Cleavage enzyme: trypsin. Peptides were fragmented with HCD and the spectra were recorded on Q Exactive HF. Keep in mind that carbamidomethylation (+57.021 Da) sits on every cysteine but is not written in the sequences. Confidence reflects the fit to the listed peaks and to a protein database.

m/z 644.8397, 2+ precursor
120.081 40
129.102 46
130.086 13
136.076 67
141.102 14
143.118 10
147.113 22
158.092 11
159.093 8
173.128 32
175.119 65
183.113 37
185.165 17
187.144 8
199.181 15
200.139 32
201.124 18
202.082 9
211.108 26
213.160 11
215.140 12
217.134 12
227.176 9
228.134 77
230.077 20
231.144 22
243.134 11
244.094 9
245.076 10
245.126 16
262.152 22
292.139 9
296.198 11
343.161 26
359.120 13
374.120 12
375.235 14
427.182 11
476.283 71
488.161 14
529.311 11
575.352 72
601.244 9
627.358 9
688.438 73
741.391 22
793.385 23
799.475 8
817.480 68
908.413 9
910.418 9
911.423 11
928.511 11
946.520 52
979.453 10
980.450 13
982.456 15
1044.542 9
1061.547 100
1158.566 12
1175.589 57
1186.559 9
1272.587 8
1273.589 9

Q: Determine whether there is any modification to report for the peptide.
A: No, there is none to report.

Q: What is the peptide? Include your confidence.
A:
1. INDEELVTISR, probability 99%

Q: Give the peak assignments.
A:
158.092,y1-NH3
173.128,int. VT-CO
175.119,y1
183.113,int. VT-H2O
185.165,int. LV-CO
187.144,int. TI-CO
200.139,a2
201.124,int. VT
202.082,int. ND-CO
211.108,b2-NH3
213.160,int. LV
215.140,int. TI
228.134,b2
230.077,int. ND
243.134,int. EL
245.076,int. DE
245.126,y2-NH3
262.152,y2
343.161,b3
359.120,int. NDE
374.120,int. DEE
375.235,y3
476.283,y4
488.161,int. NDEE
575.352,y5
601.244,b5
688.438,y6
799.475,y7-H2O
817.480,y7
928.511,y8-H2O
946.520,y8
1061.547,y9
1158.566,y10-NH3
1175.589,y10